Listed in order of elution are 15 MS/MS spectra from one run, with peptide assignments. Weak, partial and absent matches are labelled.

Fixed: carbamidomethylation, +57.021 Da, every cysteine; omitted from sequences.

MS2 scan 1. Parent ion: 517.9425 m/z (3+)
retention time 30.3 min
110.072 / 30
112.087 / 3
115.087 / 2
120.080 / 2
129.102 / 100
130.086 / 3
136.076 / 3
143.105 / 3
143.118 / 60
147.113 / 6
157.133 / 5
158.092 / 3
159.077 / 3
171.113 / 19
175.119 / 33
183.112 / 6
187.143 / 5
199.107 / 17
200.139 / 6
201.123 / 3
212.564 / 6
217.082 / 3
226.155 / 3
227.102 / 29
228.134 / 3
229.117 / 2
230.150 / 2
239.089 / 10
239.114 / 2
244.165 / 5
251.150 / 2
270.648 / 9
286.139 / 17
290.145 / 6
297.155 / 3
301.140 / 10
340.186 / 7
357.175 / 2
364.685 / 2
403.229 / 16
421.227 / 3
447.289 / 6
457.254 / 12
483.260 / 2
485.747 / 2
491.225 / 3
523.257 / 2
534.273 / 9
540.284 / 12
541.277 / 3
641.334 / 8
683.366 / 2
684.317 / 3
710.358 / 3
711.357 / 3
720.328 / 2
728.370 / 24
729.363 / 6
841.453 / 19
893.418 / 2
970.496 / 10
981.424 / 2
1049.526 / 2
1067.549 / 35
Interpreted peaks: none made
Match: no peptide assigned

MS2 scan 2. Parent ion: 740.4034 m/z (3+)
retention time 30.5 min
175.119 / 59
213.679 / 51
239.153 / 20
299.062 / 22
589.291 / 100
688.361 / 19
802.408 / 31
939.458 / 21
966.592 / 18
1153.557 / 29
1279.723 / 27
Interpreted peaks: y1 +R (175.119), y5 (589.291), y6 +V (688.361), y7 +N (802.408), y8 +H (939.458), y10 +VD (1153.557), b9 (966.592), b12 +VVD (1279.723), b2-17 (239.153)
Match: VRAPEKTLAVVDHNVPTTDR picked at isotope +1 (90%)
Intensity explained: 82% | Order not fixed by the main ion series: V1-A9, V11-D12, P16-D19

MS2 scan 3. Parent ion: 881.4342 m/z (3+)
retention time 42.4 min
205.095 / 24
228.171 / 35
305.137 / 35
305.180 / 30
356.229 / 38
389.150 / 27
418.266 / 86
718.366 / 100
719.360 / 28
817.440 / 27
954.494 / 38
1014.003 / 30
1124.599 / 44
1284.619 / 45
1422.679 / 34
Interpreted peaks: y3 +SAK (305.180), y4 +L (418.266), y7 +GQD (718.366), y8 +V (817.440), y9 +H (954.494), y11 +GI (1124.599), y12 +C (1284.619), b2 +VK (228.171), b3 +Q (356.229), QME internal (389.150)
Match: VKQMEAEGVTFHCGIHVGQDLSAK picked at isotope +1 (90%)
Intensity explained: 76% | Order not fixed by the main ion series: V1-K2, M4-H12, G14-I15, G18-D20, S22-K24

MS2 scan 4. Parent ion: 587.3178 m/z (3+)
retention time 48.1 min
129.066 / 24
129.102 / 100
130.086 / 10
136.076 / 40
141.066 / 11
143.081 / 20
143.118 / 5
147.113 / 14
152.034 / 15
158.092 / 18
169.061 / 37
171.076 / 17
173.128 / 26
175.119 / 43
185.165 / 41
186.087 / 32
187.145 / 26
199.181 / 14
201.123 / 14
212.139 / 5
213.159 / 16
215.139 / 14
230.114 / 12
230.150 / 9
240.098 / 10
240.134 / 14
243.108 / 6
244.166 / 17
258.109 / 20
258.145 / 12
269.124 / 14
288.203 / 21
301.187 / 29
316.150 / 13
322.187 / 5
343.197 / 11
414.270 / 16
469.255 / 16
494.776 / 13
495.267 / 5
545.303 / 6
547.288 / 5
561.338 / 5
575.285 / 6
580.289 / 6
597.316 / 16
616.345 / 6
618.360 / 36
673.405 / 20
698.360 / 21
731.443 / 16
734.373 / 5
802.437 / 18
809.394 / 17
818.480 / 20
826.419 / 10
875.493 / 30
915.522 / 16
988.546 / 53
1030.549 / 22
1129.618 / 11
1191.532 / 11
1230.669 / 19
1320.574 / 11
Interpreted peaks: y1 +R (175.119), y2 +I (288.203), y4 +QE (545.303), y5 +K (673.405), y6 +E (802.437), y7 +L (915.522), y8 +D (1030.549), y9 +V (1129.618), y10 +T (1230.669), b2 +GA (129.066), b3 +N (243.108), y1-17 (158.092)
Match: GANATLTVDLEKQEIR picked at isotope +2 (98%)
Intensity explained: 19% | Order not fixed by the main ion series: G1-A2, A4-L6, Q13-E14

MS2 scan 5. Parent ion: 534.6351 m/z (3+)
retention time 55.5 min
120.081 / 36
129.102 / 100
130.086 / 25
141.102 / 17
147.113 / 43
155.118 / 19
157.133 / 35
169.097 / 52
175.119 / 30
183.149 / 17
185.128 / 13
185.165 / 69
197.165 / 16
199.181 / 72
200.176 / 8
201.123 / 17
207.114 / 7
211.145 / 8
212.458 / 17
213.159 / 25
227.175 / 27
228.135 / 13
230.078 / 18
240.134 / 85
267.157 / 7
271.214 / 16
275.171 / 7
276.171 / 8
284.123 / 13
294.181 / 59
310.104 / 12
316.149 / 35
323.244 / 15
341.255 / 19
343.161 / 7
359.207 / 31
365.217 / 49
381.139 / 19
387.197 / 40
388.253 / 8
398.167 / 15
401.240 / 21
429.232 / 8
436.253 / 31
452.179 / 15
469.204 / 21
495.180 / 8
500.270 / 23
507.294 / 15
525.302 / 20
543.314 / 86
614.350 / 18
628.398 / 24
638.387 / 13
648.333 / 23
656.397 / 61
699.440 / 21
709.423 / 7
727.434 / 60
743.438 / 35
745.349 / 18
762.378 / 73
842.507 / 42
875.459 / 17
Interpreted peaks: none made
Match: unassigned

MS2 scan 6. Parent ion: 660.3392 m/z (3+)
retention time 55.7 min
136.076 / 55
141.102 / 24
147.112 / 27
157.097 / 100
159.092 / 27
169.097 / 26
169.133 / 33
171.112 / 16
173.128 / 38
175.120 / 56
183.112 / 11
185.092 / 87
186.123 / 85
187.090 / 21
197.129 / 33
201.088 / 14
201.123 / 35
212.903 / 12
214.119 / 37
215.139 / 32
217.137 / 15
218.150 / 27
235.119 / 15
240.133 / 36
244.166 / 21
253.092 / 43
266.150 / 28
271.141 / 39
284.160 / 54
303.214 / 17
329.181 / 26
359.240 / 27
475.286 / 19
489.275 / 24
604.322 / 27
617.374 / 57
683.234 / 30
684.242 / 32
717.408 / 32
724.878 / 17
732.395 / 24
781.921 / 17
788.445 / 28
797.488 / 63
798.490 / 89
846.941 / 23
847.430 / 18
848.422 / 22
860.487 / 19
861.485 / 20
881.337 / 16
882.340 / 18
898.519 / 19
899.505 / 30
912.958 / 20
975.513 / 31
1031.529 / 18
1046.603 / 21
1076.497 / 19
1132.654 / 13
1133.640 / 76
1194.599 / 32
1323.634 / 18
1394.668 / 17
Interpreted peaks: y1 +K (147.112), y2 +A (218.150), y4 +KE (475.286), y5 +E (604.322), y6 +I (717.408), y7 +A (788.445), y9 +DQ (1031.529), y10 +Y (1194.599), y11 +E (1323.634), y12 +A (1394.668), y15^2 +TTV (848.422), b2 +AP (169.097), y2-17 (201.123), y3-18 (329.181), a2 (141.102), Imm-Y (136.076)
Match: APLTTVAEYDQAIEKEAK picked at isotope +2 (90%)
Intensity explained: 21% | Order not fixed by the main ion series: A1-P2, T4-V6, D10-Q11, K15-E16

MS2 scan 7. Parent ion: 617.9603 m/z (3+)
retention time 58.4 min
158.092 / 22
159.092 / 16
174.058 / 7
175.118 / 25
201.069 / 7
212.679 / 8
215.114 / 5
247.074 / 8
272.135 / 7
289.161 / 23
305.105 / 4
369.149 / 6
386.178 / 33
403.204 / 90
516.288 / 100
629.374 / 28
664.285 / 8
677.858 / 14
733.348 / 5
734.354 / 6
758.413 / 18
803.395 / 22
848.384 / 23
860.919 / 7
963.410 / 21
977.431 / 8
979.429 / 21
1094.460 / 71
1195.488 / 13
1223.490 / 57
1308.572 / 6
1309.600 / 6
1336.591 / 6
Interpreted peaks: none made
Match: not identified

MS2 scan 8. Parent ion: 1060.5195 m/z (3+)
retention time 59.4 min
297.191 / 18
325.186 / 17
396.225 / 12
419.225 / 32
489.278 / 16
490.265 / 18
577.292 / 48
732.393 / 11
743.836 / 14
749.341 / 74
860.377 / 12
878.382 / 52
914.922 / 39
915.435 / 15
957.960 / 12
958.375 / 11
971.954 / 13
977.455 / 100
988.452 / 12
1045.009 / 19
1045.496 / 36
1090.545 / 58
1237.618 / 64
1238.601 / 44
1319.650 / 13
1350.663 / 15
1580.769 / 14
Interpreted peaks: y5 (419.225), y6 +A (490.265), y7 +S (577.292), y9 +GD (749.341), y10 +E (878.382), y11 +V (977.455), y12 +I (1090.545), y13 +F (1237.618), y14 +L (1350.663), y16 +TE (1580.769), b4 (325.186), b17^2 (914.922), b19^2 +LF (1045.009), y10-18 (860.377), a4 (297.191), PGGLA internal (396.225)
Match: LPGGLAECQDRDASKTELFIVEGDSAGGSAK picked at isotope +1 (90%)
Intensity explained: 75% | Order not fixed by the main ion series: L1-G4, L5-K15, T16-E17, G23-D24, G27-K31

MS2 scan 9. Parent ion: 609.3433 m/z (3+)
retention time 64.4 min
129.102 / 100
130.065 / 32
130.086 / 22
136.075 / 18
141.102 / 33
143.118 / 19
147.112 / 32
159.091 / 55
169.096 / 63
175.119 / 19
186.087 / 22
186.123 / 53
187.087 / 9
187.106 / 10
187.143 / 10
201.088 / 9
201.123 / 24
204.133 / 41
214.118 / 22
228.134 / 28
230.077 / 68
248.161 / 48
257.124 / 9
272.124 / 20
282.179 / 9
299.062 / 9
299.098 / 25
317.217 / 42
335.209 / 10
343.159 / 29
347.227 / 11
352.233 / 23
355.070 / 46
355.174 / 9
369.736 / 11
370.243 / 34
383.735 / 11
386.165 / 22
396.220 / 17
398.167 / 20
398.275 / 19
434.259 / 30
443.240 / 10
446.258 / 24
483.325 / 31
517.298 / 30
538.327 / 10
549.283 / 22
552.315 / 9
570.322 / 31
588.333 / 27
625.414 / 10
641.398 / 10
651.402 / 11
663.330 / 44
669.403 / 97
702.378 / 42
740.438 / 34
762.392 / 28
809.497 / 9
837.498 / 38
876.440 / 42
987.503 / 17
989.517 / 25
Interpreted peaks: y1 +K (147.112), y2 +G (204.133), y3 +L (317.217), y4 +E (446.258), y5 +A (517.298), b2 +DN (230.077), b3 +L (343.159), b5 +KV (570.322), b6 +V (669.403), b7 +A (740.438), y1-18 (129.102), y1-17 (130.086), y2-18 (186.123), y2-17 (187.106), b5-18 (552.315), a6 (641.398), AVG internal (228.134), VGD internal (272.124), KVVA internal (398.275)
Match: DNLKVVAVGDISPAELGK picked at isotope +1 (99%)
Intensity explained: 40% | Order not fixed by the main ion series: D1-N2, K4-V5, V8-P13

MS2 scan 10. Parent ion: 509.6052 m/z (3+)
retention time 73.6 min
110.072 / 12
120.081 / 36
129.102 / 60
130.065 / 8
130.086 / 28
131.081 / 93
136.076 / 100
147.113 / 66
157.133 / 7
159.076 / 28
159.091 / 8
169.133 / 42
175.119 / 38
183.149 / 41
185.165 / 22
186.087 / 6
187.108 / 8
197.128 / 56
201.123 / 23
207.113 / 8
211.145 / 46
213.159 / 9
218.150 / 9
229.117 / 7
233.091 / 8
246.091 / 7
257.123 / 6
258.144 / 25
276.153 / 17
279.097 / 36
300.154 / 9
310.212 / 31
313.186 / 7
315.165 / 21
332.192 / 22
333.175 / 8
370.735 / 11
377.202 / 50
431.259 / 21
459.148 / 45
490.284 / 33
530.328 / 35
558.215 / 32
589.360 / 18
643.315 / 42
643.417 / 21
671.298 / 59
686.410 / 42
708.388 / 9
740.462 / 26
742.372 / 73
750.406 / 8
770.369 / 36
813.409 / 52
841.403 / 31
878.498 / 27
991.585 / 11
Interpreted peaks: y1 +K (147.113), y2 +E (276.153), y3 +T (377.202), y4 +I (490.284), y5 +V (589.360), y6 +P (686.410), b2 +SA (159.076), b4 +YD(+21.98) (459.148), b5 +V (558.215), b6 +I (671.298), b7 +V (770.369), b8 +A (841.403), y1-18 (129.102), y1-17 (130.086), y2-18 (258.144), a2 (131.081), a7 (742.372), a8 (813.409), PV-28 internal (169.133), VI-28 internal (185.165), PV internal (197.128), VI internal (213.159), PVI internal (310.212), Imm-Y (136.076)
Match: SAYDVIVAPVITEK, carrying a sodium ion in place of a proton (+21.982 Da) at an undetermined site (90%)

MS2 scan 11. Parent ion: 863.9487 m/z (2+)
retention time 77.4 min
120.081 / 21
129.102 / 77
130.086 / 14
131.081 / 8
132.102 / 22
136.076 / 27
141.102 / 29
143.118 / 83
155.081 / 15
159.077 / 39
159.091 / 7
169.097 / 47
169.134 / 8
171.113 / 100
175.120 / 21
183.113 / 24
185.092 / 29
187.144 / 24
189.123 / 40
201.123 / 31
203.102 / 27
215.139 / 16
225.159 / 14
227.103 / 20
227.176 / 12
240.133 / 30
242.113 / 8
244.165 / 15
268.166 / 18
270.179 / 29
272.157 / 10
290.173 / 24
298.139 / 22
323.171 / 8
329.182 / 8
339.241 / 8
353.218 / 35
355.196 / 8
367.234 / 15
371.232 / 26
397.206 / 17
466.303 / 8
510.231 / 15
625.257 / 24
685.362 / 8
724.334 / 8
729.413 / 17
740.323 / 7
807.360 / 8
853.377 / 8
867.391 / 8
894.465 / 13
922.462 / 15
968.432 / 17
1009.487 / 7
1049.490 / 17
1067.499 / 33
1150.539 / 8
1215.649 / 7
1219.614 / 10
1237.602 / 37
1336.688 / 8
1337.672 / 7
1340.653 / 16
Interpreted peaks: y1 +L (132.102), y2 +G (189.123), y3 +T (290.173), b2 +AV (171.113), b3 +V (270.179), b4 +T (371.232), b9 (922.462), b10 +S (1009.487), b12 +ID (1237.602), b13 +V (1336.688), y3-18 (272.157), b4-18 (353.218), b5-18 (466.303), b12-18 (1219.614), a2 (143.118), a9 (894.465)
Match: AVVTLES(+27.99)GHSIDVTTGL (50%); AVVTLESGHS(+27.99)IDVTTGL (40%)
The doubt is over which residue is modified.

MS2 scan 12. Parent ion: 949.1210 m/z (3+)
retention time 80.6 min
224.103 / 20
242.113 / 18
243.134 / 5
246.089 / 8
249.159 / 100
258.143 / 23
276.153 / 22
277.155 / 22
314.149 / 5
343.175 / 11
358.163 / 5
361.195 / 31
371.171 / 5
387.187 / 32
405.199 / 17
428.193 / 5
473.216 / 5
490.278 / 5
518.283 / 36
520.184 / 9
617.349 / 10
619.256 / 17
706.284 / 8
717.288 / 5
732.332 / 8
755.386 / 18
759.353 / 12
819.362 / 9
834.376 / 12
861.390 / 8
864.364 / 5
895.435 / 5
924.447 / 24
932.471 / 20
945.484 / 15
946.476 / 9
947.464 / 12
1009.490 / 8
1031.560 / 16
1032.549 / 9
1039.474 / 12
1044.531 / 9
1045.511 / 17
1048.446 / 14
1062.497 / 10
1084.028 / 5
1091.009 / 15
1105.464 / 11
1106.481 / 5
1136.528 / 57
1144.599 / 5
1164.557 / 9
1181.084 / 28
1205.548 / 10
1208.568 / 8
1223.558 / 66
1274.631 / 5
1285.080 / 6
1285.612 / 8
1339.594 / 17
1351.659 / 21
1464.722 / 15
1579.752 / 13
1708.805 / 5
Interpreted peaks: y4 (490.278), y9 (1009.490), y11 +DV (1223.558), b10 (1045.511), y9-64 (945.484), y11-18 (1205.548), y21-17^2 (1136.528)
Match: LKDAQN(+0.98)TAAMLTTFNDVDM(+15.99)SAVMALR picked at isotope +1 (15%); LKDAQNTAAMLTTFN(+0.98)DVDM(+15.99)SAVMALR picked at isotope +1 (10%)

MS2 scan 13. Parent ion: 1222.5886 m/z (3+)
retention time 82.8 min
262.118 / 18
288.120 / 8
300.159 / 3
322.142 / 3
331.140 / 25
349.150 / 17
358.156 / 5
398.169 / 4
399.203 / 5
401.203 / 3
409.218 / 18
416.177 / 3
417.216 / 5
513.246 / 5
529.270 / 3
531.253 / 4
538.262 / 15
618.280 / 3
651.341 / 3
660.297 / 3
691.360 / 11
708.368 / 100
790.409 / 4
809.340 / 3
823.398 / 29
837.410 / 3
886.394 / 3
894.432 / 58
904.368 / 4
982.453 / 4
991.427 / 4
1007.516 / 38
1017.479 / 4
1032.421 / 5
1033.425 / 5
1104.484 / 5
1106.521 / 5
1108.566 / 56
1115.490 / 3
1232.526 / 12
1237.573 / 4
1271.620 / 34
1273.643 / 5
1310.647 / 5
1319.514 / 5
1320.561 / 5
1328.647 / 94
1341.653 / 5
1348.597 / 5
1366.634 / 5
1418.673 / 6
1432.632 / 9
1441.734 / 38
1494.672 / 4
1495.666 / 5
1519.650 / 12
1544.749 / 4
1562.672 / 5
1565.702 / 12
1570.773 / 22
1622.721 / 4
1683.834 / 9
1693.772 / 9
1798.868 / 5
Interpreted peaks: y3 +YAR (409.218), y4 +E (538.262), y5 +I (651.341), y6 +G (708.368), y7 +D (823.398), y8 +A (894.432), y9 +I (1007.516), y10 +T (1108.566), y11 +Y (1271.620), y12 +G (1328.647), y13 +L (1441.734), y14 +E (1570.773), y15 +I (1683.834), y16 +D (1798.868), b2 +FN (262.118), b3 +S (349.150), b10 (1106.521), b11 +M (1237.573), b13 +QE (1494.672), b14 +A (1565.702), b15 +G (1622.721), b16 +A (1693.772), y12-18 (1310.647), b3-18 (331.140), b5-18 (531.253), b12-17 (1348.597), TAD internal (288.120), GYT internal (322.142), TADI internal (401.203), b13 13C (1495.666)
Match: FNSISISGYHMQEAGATADIELGYTIADGIEYAR picked at isotope +2 (60%); FNSISISGYHMQEAGATADLELGYTIADGIEYAR picked at isotope +2 (35%)
I/L variants: identical fragment masses.

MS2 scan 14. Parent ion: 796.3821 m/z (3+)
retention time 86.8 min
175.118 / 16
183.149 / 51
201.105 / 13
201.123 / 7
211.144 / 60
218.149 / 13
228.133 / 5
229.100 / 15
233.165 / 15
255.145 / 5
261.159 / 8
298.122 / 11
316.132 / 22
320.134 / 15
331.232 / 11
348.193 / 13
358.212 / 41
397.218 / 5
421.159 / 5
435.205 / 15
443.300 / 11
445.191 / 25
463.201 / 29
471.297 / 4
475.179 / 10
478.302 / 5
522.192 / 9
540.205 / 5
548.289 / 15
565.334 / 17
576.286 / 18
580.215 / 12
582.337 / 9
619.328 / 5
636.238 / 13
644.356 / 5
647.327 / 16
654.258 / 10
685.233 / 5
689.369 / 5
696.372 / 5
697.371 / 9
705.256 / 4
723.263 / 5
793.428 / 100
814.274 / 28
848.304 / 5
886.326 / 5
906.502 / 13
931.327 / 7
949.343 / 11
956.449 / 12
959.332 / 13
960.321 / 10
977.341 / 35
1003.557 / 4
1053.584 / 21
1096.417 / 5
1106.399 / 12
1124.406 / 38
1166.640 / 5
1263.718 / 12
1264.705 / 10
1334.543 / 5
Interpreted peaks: none made
Match: unknown

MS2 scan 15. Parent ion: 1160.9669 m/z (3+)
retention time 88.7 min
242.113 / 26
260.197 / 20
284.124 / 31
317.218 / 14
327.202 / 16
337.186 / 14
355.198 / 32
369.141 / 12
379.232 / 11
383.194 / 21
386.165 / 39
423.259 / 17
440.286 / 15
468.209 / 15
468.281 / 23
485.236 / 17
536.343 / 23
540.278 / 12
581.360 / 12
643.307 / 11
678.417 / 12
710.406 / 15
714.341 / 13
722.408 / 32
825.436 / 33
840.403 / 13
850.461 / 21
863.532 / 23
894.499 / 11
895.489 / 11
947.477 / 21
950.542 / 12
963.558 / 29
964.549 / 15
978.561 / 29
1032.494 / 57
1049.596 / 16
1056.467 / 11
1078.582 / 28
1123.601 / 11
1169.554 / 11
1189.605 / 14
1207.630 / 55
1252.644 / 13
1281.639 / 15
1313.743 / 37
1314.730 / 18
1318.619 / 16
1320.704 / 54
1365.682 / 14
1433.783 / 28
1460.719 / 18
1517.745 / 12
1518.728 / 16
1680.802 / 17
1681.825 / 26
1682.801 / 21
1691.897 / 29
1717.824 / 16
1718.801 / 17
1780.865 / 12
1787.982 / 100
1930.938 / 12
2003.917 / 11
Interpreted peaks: y2 +LK (260.197), y3 +Y (423.259), y4 +L (536.343), y6 +GE (722.408), y7 +Q (850.461), y8 +I (963.558), y9 +D (1078.582), y10 +E (1207.630), y11 +L (1320.704), y12 +L (1433.783), y16 (1787.982), y16^2 (894.499), b19^2 (895.489), y10-18 (1189.605), PGS internal (242.113), PGSL internal (355.198), PAPI internal (379.232), PGSLL internal (468.281)
Match: NAGDVSATNGKPAPISLVPGSLLLEDIQGELYLK picked at isotope +1 (80%); NAGDVSATN(+0.98)GKPAPISLVPGSLLLEDIQGELYLK (10%)
Either deamidation, or the instrument picked a heavier isotope.

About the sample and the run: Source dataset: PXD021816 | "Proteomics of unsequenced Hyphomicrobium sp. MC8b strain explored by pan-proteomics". Sample: Hyphomicrobium sp. MC8b. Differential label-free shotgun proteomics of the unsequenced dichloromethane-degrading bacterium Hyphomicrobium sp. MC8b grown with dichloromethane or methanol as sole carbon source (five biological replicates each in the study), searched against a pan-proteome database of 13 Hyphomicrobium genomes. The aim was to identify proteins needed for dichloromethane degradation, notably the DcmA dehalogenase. Recorded for this sample: strain: MC8b; material: cells; medium: mineral minimal medium; time: exponential phase; genome: PRJEB40967. The proteins had been digested by trypsin. Instrument for these spectra: Q Exactive HF.